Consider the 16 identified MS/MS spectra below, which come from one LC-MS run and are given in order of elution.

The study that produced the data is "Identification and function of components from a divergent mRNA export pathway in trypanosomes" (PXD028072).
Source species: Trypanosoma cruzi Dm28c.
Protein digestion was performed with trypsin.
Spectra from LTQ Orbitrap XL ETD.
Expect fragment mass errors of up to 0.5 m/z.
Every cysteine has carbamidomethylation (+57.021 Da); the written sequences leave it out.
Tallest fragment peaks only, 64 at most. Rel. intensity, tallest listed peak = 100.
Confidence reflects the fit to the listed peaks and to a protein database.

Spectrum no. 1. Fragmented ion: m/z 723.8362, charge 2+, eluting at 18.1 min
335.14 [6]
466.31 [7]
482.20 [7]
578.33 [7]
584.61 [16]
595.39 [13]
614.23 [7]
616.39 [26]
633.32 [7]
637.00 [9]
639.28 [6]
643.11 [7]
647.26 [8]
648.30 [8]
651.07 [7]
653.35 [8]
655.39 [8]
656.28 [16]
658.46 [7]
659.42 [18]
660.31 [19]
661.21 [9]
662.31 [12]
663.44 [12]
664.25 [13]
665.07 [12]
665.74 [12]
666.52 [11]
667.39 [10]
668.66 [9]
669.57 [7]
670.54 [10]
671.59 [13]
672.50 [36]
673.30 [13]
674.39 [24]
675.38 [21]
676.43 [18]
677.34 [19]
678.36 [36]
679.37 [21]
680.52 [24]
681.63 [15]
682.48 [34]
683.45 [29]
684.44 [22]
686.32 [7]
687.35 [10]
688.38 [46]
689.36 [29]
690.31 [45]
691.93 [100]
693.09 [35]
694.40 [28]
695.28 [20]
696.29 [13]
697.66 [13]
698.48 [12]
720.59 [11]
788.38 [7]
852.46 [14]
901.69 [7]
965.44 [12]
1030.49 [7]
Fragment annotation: {"y(7)": 852.46, "y(8) +L": 965.44, "y(10) 2+ +HE": 616.39, "y(11) 2+ +Q": 680.52, "b(4)": 482.20, "b(5) +L": 595.39, "b(3)-H2O": 335.14, "b(5)-NH3": 578.33}
Best hit: SQHELGQHAM(ox)HR
How sure: probable, 90%
Next best: none
Mods: oxidation on M10
Share of listed intensity explained: 10%

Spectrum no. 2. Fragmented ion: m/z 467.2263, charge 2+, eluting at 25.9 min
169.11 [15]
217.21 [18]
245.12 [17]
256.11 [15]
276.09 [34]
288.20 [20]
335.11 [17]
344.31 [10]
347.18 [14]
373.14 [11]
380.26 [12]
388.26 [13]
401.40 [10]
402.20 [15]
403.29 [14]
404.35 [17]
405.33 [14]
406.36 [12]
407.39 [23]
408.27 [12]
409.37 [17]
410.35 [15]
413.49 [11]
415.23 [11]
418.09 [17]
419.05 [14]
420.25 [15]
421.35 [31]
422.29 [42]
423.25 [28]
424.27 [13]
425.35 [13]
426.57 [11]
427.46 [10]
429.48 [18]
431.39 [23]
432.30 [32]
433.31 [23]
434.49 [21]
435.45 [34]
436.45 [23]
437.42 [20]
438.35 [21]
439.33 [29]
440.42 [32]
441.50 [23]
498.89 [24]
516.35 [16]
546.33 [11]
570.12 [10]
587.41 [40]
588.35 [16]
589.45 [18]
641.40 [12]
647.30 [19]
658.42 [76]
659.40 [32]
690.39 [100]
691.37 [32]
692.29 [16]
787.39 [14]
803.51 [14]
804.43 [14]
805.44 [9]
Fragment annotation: {"y(3) +LQK": 388.26, "y(4) +Q": 516.35, "y(5) +A": 587.41, "y(6) +A": 658.42, "b(2) +DC": 276.09, "b(3) +A": 347.18, "b(4) +A": 418.09, "b(5) +Q": 546.33, "b(7) +LQ": 787.39, "b(6)-H2O or y(6)-NH3": 641.40, "y(5) isotope": 588.35}
Best hit: DCAAQLQK
How sure: secure, 99%
Next best: none
Mods: only the fixed ones
Share of listed intensity explained: 20%

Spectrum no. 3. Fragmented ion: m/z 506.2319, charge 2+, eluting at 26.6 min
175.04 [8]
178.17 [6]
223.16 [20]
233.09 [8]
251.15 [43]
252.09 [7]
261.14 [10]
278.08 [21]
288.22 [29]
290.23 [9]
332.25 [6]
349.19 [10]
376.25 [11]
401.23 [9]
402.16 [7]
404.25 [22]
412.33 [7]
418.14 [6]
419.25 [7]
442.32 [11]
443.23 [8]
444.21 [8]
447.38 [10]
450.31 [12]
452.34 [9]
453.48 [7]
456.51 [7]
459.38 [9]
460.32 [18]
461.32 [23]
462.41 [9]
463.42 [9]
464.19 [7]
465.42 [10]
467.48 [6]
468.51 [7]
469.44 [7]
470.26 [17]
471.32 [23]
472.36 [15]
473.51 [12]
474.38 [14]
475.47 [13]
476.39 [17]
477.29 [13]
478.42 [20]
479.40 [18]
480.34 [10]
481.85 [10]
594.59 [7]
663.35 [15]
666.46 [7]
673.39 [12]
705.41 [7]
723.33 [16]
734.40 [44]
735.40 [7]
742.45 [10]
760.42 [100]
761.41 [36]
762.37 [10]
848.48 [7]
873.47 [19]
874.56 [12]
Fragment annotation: {"y(4)": 404.25, "y(6) +CV": 663.35, "y(7) +A": 734.40, "b(2) +YN": 278.08, "b(3) +A": 349.19, "b(2)-NH3": 261.14, "y(7) isotope": 735.40}
Best hit: YNACVGEAK
How sure: probable, 90%
Next best: none
Mods: only the fixed ones
Share of listed intensity explained: 14%

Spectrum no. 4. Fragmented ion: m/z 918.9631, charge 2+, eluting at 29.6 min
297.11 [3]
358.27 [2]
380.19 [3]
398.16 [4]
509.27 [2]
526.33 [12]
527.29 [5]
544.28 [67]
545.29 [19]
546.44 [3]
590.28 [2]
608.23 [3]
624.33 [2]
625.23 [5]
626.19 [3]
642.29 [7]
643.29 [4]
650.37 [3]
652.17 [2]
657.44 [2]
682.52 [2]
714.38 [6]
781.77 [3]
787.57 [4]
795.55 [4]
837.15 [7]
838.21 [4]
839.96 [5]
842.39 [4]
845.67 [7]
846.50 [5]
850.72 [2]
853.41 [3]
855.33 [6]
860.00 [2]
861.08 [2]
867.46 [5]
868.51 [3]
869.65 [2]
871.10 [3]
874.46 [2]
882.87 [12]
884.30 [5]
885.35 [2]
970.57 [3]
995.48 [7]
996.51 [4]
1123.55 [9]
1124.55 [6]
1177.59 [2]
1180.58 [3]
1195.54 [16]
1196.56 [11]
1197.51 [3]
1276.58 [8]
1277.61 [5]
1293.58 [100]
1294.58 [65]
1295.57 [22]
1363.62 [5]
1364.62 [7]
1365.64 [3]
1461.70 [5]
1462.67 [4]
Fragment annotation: {"y(5)": 544.28, "y(6) +I": 657.44, "y(7) +G": 714.38, "y(8) +Q": 842.39, "y(9) +Q": 970.57, "y(11) +PQ": 1195.54, "b(5)": 642.29, "b(7) +PQ": 867.46, "b(8) +Q": 995.48, "b(9) +Q": 1123.55, "b(10) +G": 1180.58, "b(11) +I": 1293.58, "b(13) +PA": 1461.70, "y(5)-H2O": 526.33, "y(11)-H2O": 1177.59, "b(5)-H2O": 624.33, "b(5)-NH3": 625.23, "b(11)-NH3": 1276.58, "y(5) isotope": 545.29, "b(5) isotope": 643.29, "b(7) isotope": 868.51, "b(8) isotope": 996.51, "b(9) isotope": 1124.55, "y(11) isotope": 1196.56, "b(11)-NH3 isotope": 1277.61, "b(11) isotope": 1294.58, "b(13) isotope": 1462.67}
Best hit: KQEQQPQQQGIPAQTQ
How sure: secure, 99%
Next best: none
Mods: none
Share of listed intensity explained: 71%

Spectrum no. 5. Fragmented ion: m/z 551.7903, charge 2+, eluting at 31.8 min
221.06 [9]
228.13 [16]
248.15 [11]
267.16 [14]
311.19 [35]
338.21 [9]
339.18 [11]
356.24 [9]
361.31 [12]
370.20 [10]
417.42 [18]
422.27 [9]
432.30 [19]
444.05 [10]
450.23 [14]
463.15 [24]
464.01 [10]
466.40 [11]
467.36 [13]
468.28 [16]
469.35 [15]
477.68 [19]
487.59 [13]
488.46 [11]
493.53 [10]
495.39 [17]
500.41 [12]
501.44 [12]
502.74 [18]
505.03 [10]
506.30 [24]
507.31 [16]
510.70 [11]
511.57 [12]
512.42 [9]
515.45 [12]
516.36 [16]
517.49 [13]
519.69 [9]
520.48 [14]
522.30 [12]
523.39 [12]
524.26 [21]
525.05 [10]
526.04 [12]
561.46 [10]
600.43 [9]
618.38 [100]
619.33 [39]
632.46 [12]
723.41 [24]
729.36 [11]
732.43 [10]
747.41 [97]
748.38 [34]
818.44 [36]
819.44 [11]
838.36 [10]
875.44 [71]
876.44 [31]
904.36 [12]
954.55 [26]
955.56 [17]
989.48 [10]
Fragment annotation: {"y(2) +TK": 248.15, "y(3) +L": 361.31, "y(4) +A": 432.30, "y(5) +E": 561.46, "y(6) +G": 618.38, "y(7) +E": 747.41, "y(8) +A": 818.44, "y(9) +G": 875.44, "y(10) +N": 989.48, "y(10) 2+": 495.39, "b(2) +LN": 228.13, "b(4) +GA": 356.24, "y(7)-H2O": 729.36, "b(3)-H2O": 267.16, "b(4)-H2O": 338.21, "b(4)-NH3": 339.18, "b(6)-H2O": 524.26, "y(6) isotope": 619.33, "y(7) isotope": 748.38, "y(8) isotope": 819.44, "y(9) isotope": 876.44}
Best hit: LNGAEGEALTK
How sure: secure, 99%
Next best: none
Mods: none
Share of listed intensity explained: 50%

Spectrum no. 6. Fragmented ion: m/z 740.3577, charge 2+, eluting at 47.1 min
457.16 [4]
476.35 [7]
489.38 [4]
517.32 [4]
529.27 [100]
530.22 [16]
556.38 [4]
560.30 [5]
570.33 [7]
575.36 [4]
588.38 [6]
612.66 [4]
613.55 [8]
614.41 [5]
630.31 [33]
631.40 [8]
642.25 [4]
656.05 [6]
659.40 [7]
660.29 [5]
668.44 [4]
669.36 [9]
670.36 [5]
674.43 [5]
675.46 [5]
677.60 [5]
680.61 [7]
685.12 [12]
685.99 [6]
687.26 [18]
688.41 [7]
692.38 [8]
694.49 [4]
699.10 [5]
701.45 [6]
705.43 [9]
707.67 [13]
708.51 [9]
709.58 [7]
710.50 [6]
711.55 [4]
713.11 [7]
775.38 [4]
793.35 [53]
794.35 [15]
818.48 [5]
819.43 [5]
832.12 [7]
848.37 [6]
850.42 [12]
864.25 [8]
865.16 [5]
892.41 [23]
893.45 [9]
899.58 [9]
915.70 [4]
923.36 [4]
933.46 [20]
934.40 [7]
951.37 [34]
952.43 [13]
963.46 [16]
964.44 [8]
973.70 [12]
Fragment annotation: {"y(4)": 529.27, "y(5) +T": 630.31, "y(6) +Y": 793.35, "y(7) +V": 892.41, "y(8) +A": 963.46, "b(6)": 517.32, "b(7) +A": 588.38, "b(8) +V": 687.26, "b(9) +Y": 850.42, "b(10) +T": 951.37, "y(6)-H2O": 775.38, "b(7)-H2O": 570.33, "b(8)-H2O": 669.36, "b(10)-H2O": 933.46, "a(7)": 560.30, "y(4) isotope": 530.22, "y(5) isotope": 631.40, "b(8)-H2O isotope": 670.36, "b(8) isotope": 688.41, "y(6) isotope": 794.35, "y(7) isotope": 893.45, "b(10)-H2O isotope": 934.40, "b(10) isotope": 952.43, "y(8) isotope": 964.44}
Best hit: AGISGMAVYTPPCR
How sure: probable, 90%
Next best: none
Mods: only the fixed ones
Share of listed intensity explained: 64%

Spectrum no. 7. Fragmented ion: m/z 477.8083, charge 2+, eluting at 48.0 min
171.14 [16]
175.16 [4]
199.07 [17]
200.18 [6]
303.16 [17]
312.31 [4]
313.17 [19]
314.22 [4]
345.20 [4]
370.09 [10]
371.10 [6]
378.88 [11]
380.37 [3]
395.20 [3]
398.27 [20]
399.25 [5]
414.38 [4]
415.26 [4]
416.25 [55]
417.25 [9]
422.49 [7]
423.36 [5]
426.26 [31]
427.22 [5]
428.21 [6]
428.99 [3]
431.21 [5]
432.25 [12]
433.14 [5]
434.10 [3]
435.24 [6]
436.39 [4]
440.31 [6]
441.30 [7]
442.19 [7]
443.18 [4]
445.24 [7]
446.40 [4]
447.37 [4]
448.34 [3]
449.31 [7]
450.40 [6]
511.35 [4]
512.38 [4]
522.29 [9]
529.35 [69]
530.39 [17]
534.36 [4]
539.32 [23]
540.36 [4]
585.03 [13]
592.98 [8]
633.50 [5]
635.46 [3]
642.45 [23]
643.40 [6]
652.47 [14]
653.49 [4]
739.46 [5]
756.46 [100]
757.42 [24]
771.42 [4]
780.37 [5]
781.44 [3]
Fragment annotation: {"y(1) +R": 175.16, "y(2) +Q": 303.16, "y(3) +L": 416.25, "y(4) +L": 529.35, "y(5) +I": 642.45, "y(6) +N": 756.46, "y(6) 2+": 378.88, "b(2) +VV": 199.07, "b(3) +N": 313.17, "b(4) +I": 426.26, "b(5) +L": 539.32, "b(6) +L": 652.47, "y(6)-NH3": 739.46, "b(5)-NH3": 522.29, "b(6)-NH3": 635.46, "a(2)": 171.14, "y(3)-H2O or a(4)": 398.27, "y(3) isotope": 417.25, "b(4) isotope": 427.22, "y(4) isotope": 530.39, "b(5) isotope": 540.36, "y(5) isotope": 643.40, "b(6) isotope": 653.49, "y(6) isotope": 757.42}
Best hit: VVNILLQR
How sure: secure, 99%
Next best: none
Mods: none
Share of listed intensity explained: 70%

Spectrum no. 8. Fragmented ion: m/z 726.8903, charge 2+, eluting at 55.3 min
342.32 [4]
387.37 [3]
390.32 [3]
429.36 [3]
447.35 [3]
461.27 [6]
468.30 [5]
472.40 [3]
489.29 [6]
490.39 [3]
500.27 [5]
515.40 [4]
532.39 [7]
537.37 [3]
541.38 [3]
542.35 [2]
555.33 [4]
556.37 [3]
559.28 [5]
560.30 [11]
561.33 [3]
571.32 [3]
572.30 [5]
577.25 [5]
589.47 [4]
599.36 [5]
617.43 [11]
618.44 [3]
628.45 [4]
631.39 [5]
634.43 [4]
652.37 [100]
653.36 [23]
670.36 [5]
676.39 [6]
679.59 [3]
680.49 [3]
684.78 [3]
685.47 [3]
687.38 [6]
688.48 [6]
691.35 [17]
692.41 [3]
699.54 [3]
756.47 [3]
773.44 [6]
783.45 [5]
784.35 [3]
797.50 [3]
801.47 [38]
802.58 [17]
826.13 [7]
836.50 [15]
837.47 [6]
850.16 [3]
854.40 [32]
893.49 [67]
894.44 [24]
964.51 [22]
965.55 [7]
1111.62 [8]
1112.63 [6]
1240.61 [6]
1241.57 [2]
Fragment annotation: {"y(4)": 468.30, "y(5) +S": 555.33, "y(6) +P": 652.37, "y(8) +LA": 836.50, "y(9) +G": 893.49, "y(10) +A": 964.51, "y(11) +F": 1111.62, "y(12) +E": 1240.61, "b(3) +VLE": 342.32, "b(4) +F": 489.29, "b(5) +A": 560.30, "b(6) +G": 617.43, "b(8) +LA": 801.47, "y(5)-H2O": 537.37, "y(6)-H2O": 634.43, "b(6)-H2O": 599.36, "b(8)-H2O": 783.45, "a(4)": 461.27, "a(5)": 532.39, "a(8)": 773.44, "b(5) isotope": 561.33, "b(6) isotope": 618.44, "y(6) isotope": 653.36, "b(8)-H2O isotope": 784.35, "b(8) isotope": 802.58, "y(8) isotope": 837.47, "y(9) isotope": 894.44, "y(10) isotope": 965.55, "y(11) isotope": 1112.63, "y(12) isotope": 1241.57}
Best hit: VLEFAGLAPSGTYK
How sure: probable, 95%
Next best: none
Mods: none
Share of listed intensity explained: 71%

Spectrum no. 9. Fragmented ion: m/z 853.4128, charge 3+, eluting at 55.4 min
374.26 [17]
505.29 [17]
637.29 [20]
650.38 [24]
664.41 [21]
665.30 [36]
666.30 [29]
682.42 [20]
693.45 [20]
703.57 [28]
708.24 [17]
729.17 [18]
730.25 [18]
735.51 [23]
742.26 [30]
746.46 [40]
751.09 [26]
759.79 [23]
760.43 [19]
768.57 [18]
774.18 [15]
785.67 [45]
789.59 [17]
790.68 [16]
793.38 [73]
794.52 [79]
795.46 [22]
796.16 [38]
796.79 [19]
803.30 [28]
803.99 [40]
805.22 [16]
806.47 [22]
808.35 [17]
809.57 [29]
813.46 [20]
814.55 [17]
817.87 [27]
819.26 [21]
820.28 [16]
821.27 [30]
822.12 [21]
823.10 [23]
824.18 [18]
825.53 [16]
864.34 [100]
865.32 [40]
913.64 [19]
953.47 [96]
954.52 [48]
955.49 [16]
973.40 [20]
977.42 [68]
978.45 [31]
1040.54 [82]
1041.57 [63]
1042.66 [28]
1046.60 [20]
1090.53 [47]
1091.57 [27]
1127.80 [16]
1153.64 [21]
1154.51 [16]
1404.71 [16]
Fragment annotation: {"y(8)": 953.47, "y(9) +S": 1040.54, "y(10) +L": 1153.64, "y(14) 2+": 735.51, "b(7)": 682.42, "b(14) 2+": 703.57, "b(15) 2+ +L": 759.79, "b(16) 2+ +S": 803.30, "b(21) 2+": 1127.80, "b(7)-H2O": 664.41, "b(16)-H2O 2+": 794.52, "y(8) isotope": 954.52, "y(9) isotope": 1041.57, "y(10) isotope": 1154.51}
Best hit: AHAITTSPYM(ox)GGDSLSPFLQYASK
How sure: probable, 90%
Next best: none
Mods: oxidation on M10
Share of listed intensity explained: 29%

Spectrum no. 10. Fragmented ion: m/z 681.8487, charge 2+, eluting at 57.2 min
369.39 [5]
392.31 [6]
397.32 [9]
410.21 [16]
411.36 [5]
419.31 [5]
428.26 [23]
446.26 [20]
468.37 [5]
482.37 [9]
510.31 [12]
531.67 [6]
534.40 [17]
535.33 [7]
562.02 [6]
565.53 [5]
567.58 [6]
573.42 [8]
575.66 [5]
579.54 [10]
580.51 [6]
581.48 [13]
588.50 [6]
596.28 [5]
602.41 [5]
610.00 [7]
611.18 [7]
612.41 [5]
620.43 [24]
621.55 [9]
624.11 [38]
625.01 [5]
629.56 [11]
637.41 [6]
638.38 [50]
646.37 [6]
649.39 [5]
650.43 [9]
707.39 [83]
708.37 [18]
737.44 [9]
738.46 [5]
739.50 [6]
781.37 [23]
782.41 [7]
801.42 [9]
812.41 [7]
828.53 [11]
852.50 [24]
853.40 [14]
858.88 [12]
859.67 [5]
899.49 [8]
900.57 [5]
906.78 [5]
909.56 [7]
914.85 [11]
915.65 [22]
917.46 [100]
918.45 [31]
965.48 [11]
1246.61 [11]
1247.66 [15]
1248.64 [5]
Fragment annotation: {"y(7)": 707.39, "y(9) +PL": 917.46, "b(5)": 446.26, "b(10)": 909.56, "y(9)-H2O": 899.49, "b(5)-H2O": 428.26, "b(7)-H2O": 638.38, "y(7) isotope": 708.37, "y(9) isotope": 918.45}
Best hit: ASTSVPLPGVNYAS
How sure: probable, 90%
Next best: none
Mods: none
Share of listed intensity explained: 39%

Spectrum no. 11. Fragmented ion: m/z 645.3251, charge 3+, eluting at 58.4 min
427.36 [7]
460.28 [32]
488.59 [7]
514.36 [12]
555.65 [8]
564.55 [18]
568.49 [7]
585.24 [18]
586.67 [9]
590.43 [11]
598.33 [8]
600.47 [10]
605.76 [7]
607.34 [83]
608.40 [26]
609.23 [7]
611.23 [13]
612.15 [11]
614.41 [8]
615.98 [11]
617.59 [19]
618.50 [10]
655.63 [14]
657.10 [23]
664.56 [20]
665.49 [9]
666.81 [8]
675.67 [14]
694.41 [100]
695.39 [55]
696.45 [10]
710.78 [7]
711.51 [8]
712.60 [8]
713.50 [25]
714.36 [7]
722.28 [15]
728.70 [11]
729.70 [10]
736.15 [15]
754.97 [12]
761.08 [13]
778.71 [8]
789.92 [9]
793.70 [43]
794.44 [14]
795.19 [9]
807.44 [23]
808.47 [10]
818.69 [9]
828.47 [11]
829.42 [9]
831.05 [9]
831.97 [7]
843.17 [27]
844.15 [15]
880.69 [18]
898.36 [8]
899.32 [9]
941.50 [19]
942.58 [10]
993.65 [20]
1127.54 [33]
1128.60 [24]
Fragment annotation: {"y(4)": 460.28, "y(5) +F": 607.34, "y(6) +S": 694.41, "y(7) +I": 807.44, "y(9) +GE": 993.65, "y(12) 2+ +QDI": 675.67, "y(13) 2+ +A": 710.78, "y(15) 2+ +QS": 818.69, "b(4)": 427.36, "b(5) +S": 514.36, "b(6) +A": 585.24, "b(7) +Q": 713.50, "b(8) +D": 828.47, "b(9) +I": 941.50, "b(11) +GE": 1127.54, "b(11) 2+": 564.55, "b(13) 2+ +IS": 664.56, "b(16) 2+ +FDA": 831.05, "b(17) 2+ +V": 880.69, "y(5) isotope": 608.40, "y(6) isotope": 695.39, "b(7) isotope": 714.36, "y(7) isotope": 808.47, "b(9) isotope": 942.58, "b(11) isotope": 1128.60}
Best hit: GLQQSAQDIGEISFDAVR
How sure: secure, 99%
Next best: none
Mods: none
Share of listed intensity explained: 57%

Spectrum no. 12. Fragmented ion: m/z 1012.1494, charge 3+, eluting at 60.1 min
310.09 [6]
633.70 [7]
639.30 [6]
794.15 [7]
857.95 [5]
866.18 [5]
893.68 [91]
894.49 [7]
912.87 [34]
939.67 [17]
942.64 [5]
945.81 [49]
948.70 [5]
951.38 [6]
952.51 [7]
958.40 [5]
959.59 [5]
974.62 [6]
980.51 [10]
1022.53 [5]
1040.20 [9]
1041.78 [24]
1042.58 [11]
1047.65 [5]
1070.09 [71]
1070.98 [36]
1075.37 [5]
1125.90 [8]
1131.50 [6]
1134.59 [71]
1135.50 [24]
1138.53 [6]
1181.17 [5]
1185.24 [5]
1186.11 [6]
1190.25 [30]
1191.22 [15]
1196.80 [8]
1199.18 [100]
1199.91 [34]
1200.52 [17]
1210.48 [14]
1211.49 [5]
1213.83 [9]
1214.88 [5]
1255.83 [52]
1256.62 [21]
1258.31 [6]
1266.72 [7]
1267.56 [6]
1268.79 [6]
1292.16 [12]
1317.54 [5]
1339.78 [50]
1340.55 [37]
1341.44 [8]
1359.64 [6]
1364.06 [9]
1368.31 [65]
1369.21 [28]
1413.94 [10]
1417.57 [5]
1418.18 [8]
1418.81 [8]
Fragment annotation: {"y(2) +YK": 310.09, "y(8)": 952.51, "y(11) +TGR": 1266.72, "y(15) 2+": 866.18, "y(16) 2+ +F": 939.67, "y(19) 2+ +GGF": 1070.09, "y(20) 2+ +E": 1134.59, "y(21) 2+ +E": 1199.18, "y(22) 2+ +L": 1255.83, "y(24) 2+ +PA": 1339.78, "y(24) 3+": 893.68, "y(25) 2+ +G": 1368.31, "y(25) 3+": 912.87, "y(26) 2+ +V": 1417.57, "y(26) 3+": 945.81, "y(27) 3+ +S": 974.62, "y(18) 2+ or b(20) 2+": 1041.78, "y(21)-H2O 2+ or b(23) 2+": 1190.25, "y(11) isotope": 1267.56}
Best hit: LSVGPALEEGGFFYEGDTGRPLSETDYK
How sure: probable, 90%
Next best: none
Mods: none
Share of listed intensity explained: 60%

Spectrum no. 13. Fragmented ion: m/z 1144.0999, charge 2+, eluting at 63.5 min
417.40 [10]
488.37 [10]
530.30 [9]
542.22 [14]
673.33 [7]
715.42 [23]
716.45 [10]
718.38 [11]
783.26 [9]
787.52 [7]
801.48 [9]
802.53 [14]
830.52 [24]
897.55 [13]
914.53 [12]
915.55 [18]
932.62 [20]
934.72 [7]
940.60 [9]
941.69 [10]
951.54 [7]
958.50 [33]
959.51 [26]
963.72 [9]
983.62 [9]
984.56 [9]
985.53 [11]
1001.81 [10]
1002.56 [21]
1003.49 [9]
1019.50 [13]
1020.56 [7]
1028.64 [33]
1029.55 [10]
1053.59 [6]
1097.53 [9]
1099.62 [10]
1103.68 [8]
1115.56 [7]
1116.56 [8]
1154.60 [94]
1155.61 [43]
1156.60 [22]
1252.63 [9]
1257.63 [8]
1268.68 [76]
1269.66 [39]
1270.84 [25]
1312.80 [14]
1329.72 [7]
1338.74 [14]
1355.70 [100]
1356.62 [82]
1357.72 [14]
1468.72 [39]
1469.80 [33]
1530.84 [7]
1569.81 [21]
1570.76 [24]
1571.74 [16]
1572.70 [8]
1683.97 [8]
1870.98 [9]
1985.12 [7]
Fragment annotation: {"y(3) +LER": 417.40, "y(4) +L": 530.30, "y(6) +NA": 715.42, "y(7) +D": 830.52, "y(8) +Q": 958.50, "y(10) +PV": 1154.60, "y(11) +N": 1268.68, "y(12) +S": 1355.70, "y(13) +L": 1468.72, "y(14) +T": 1569.81, "y(17) 2+ +ENL": 963.72, "b(6)": 718.38, "b(8) +TL": 932.62, "b(9) +S": 1019.50, "b(12) +NPV": 1329.72, "b(17)": 1870.98, "y(12)-NH3": 1338.74, "b(7)-H2O": 801.48, "b(7)-NH3": 802.53, "b(8)-H2O": 914.53, "b(8)-NH3": 915.55, "b(9)-NH3": 1002.56, "b(10)-H2O": 1115.56, "b(10)-NH3": 1116.56, "y(6) isotope": 716.45, "b(9)-NH3 isotope": 1003.49, "b(9) isotope": 1020.56, "y(10) isotope": 1155.61, "y(11) isotope": 1269.66, "y(12) isotope": 1356.62, "y(13) isotope": 1469.80, "y(14) isotope": 1570.76}
Best hit: FITENLTLSNPVQDNALLER
How sure: secure, 99%
Next best: none
Mods: none
Share of listed intensity explained: 70%

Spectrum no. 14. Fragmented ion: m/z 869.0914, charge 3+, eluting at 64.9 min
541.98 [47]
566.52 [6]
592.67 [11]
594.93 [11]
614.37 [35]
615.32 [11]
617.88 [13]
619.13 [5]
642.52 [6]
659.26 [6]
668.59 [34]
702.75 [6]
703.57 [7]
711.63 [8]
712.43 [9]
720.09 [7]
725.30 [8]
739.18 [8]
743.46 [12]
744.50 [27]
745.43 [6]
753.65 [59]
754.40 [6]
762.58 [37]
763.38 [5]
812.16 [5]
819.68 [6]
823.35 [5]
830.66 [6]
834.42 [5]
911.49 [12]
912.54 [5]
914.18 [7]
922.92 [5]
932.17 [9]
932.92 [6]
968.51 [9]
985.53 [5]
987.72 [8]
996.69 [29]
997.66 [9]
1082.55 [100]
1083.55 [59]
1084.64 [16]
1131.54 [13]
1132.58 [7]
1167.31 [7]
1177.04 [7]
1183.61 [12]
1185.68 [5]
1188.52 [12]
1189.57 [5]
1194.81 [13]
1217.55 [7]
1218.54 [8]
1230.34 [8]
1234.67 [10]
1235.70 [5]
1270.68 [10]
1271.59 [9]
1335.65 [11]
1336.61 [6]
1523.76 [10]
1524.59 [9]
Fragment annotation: {"y(5)": 614.37, "y(6) +E": 743.46, "y(8) +EL": 985.53, "y(9) +P": 1082.55, "y(9) 2+": 541.98, "y(10) +T": 1183.61, "y(11) +S": 1270.68, "y(14) 2+ +YGF": 819.68, "b(6)": 725.30, "b(8) +SV": 911.49, "b(9) +G": 968.51, "b(10) +Y": 1131.54, "b(10) 2+": 566.52, "b(11) +G": 1188.52, "b(11) 2+": 594.93, "b(12) +F": 1335.65, "b(12) 2+": 668.59, "b(14) +ST": 1523.76, "b(14) 2+": 762.58, "b(18) 2+": 996.69, "b(21) 2+ +PWL": 1194.81, "b(22) 2+ +A": 1230.34, "b(14)-H2O 2+": 753.65, "b(17)-H2O 2+": 922.92, "b(18)-H2O 2+": 987.72, "b(17) 2+ or y(17)-H2O 2+": 932.17, "y(5) isotope": 615.32, "b(8) isotope": 912.54, "y(9) isotope": 1083.55, "b(10) isotope": 1132.58, "b(11) isotope": 1189.57, "y(11) isotope": 1271.59, "b(12) isotope": 1336.61, "b(14) isotope": 1524.59}
Best hit: VHFEPDSVGYGFSTPELEPWLAK
How sure: secure, 99%
Next best: none
Mods: none
Share of listed intensity explained: 73%

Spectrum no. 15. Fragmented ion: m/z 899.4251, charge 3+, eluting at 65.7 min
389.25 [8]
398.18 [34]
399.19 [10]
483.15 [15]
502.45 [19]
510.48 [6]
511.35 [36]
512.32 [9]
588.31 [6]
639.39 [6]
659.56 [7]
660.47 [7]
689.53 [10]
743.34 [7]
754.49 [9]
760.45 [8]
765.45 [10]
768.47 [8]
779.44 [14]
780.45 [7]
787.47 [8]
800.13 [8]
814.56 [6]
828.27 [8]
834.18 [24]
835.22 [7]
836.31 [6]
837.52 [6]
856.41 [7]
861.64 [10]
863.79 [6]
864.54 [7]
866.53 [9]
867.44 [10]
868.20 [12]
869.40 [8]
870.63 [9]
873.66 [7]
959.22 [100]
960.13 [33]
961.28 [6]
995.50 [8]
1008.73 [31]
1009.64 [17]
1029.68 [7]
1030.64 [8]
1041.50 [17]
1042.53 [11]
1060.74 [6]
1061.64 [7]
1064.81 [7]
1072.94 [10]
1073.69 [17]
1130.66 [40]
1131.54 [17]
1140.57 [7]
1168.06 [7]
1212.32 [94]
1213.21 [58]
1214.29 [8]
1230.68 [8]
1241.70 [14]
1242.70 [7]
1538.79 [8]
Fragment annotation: {"y(5)": 639.39, "y(6) +D": 754.49, "y(7) +L": 867.44, "y(8) +K": 995.50, "y(14) 2+": 834.18, "y(16) 2+ +YS": 959.22, "y(17) 2+ +V": 1008.73, "y(18) 2+ +E": 1072.94, "y(19) 2+ +D": 1130.66, "y(20) 2+ +Y": 1212.32, "b(8)": 1030.64, "b(17) 2+": 1029.68}
Best hit: LCYDEVYSGCLEVLKLDEFTSR
How sure: secure, 99%
Next best: none
Mods: only the fixed ones
Share of listed intensity explained: 37%

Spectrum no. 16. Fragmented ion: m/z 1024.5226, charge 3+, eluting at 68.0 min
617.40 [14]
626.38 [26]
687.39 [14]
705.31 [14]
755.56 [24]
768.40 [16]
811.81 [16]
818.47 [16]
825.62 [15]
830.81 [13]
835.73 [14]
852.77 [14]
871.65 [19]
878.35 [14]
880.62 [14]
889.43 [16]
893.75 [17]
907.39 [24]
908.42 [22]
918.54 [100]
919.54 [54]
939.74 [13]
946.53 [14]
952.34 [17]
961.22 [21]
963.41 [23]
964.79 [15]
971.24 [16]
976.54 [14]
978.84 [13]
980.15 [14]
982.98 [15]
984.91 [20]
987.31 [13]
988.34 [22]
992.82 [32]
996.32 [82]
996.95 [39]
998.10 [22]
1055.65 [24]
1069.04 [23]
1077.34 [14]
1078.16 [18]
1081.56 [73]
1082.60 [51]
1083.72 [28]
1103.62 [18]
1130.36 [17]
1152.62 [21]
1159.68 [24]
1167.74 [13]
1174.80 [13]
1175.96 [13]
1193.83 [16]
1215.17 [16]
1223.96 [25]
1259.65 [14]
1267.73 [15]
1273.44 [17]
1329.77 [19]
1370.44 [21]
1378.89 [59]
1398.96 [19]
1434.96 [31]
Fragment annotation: {"y(6)": 626.38, "y(8) +YE": 918.54, "y(9) +Y": 1081.56, "y(10) +A": 1152.62, "b(8)": 963.41, "b(17) 2+": 996.32, "b(24) 2+": 1434.96, "y(8) isotope": 919.54, "y(9) isotope": 1082.60}
Best hit: LYVDTDQQPDKFLLENAYYEPLVLGK
How sure: probable, 90%
Next best: none
Mods: none
Share of listed intensity explained: 31%